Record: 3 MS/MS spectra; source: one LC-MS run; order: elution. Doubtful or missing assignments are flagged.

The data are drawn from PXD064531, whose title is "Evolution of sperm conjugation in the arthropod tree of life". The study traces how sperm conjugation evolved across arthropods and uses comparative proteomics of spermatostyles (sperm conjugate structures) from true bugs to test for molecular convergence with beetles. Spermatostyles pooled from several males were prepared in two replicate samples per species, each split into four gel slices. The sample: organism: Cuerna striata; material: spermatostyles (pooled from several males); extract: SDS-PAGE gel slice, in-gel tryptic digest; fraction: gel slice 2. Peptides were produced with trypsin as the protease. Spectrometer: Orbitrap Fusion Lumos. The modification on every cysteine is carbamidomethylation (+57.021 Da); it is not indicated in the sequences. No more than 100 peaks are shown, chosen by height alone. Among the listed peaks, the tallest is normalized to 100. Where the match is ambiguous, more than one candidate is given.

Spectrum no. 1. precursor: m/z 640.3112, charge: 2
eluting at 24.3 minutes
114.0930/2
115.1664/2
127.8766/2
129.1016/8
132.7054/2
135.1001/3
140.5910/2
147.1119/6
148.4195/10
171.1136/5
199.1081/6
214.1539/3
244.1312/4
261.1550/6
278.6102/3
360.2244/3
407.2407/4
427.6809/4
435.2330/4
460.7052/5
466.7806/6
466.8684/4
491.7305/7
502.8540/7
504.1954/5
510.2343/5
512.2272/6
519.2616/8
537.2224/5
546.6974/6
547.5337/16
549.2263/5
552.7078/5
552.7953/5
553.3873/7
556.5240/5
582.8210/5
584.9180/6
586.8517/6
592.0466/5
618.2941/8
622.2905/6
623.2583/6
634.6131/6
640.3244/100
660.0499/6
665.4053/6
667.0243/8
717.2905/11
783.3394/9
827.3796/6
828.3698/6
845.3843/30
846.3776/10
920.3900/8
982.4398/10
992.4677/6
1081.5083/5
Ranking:
1. TPVHPNDHVNK plus a sodium ion in place of a proton (+21.982 Da), site not determined: 0.90
Neutral mass: 1278.608 Da
Fragment matches: 147.11 (y1 +K); 261.16 (y2 +N); 360.22 (y3 +V); 845.38 (y7); 982.44 (y8 +H); 491.73 (y8^2); 1081.51 (y9 +V); 199.11 (b2 +TP); 435.23 (b4 +VH); 783.34 (b7 +PND(+21.98)); 920.39 (b8 +H); 460.71 (b8^2); 510.23 (b9^2 +V); 129.10 (y1-H2O); 244.13 (y2-NH3); 827.38 (y7-H2O); 828.37 (y7-NH3); 171.11 (a2); 407.24 (a4)

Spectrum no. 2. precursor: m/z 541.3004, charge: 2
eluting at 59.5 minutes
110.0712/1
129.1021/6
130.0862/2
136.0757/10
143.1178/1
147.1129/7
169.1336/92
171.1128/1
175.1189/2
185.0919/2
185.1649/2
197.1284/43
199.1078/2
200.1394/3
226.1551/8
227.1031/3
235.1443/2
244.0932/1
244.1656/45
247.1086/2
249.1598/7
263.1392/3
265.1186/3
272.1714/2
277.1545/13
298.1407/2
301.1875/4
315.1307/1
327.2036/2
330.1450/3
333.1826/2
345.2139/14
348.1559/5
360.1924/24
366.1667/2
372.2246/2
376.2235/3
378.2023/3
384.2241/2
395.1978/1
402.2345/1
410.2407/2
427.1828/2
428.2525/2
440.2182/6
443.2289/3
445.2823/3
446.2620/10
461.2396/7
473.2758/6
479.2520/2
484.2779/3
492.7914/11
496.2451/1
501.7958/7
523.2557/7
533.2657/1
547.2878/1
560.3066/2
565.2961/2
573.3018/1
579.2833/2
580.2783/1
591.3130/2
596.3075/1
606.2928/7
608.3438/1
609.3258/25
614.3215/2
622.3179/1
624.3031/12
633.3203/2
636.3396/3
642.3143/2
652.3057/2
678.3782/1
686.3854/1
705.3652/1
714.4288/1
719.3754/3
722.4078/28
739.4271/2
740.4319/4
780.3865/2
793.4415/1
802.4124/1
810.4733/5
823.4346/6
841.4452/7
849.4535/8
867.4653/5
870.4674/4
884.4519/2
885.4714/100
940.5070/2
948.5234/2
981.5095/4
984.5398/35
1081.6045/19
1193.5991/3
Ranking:
1. PVYLYTTPK: 0.99
Error: +0.6 ppm | Source protein: Beta-glucuronidase (g.39279, A0A1B6FKQ2) | Residues: 232-240 | Neutral mass: 1080.586 Da
Fragment matches: 147.11 (y1 +K); 244.17 (y2 +P); 345.21 (y3 +T); 446.26 (y4 +T); 609.33 (y5 +Y); 722.41 (y6 +L); 885.47 (y7 +Y); 984.54 (y8 +V); 197.13 (b2 +PV); 360.19 (b3 +Y); 473.28 (b4 +L); 636.34 (b5 +Y); 129.10 (y1-H2O); 130.09 (y1-NH3); 226.16 (y2-H2O); 327.20 (y3-H2O); 428.25 (y4-H2O); 591.31 (y5-H2O); 867.47 (y7-H2O); 719.38 (b6-H2O); 169.13 (a2); 445.28 (a4); 608.34 (a5); 171.11 (int TP-CO); 199.11 (int TP); 235.14 (int VY-CO); 247.11 (int YT-H2O); 249.16 (int YL-CO); 263.14 (int VY); 265.12 (int YT); 277.15 (int YL); 348.16 (int YTT-H2O); 366.17 (int YTT); 376.22 (int VYL); 378.20 (int LYT); 440.22 (int YLY); 479.25 (int LYTT); 136.08 (imm Y)

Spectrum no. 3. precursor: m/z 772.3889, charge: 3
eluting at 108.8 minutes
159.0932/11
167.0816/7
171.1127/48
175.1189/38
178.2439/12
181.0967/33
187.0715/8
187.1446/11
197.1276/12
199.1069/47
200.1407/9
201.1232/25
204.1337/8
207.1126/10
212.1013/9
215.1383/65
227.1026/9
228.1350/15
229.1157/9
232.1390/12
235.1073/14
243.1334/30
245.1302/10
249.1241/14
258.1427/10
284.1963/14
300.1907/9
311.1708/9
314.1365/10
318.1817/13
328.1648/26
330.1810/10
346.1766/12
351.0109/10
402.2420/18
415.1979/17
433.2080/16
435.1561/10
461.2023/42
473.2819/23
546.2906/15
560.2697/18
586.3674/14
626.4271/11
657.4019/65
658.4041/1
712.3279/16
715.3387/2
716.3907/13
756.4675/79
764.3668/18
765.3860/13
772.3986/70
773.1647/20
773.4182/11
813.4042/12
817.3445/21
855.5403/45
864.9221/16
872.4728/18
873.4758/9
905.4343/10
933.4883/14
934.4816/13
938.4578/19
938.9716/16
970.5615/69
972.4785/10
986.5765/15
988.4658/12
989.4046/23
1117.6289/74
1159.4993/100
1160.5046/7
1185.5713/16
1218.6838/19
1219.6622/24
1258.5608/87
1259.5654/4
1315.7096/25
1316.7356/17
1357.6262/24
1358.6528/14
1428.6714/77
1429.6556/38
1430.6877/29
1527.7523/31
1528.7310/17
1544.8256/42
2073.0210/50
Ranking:
1. LEPTFSLVAVVGLGDNNAGYEK plus a sodium ion in place of a proton (+21.982 Da), site not determined: 0.40
2. another sequence or form: 0.60
Neutral mass: 2314.145 Da
Fragment matches: 461.20 (y3 +YE(+21.98)K); 817.34 (y7); 989.40 (y9 +GD); 1159.50 (y11 +GL); 1258.56 (y12 +V); 1357.63 (y13 +V); 1428.67 (y14 +A); 1527.75 (y15 +V); 764.37 (y15^2); 2073.02 (y20); 243.13 (b2 +LE); 215.14 (a2); 228.14 (int GLG); 284.20 (int LVA); 300.19 (int SLV); 328.16 (int PTF-H2O); 346.18 (int PTF); 433.21 (int PTFS); 546.29 (int PTFSL); 1160.50 (y11 iso1); 1259.57 (y12 iso1)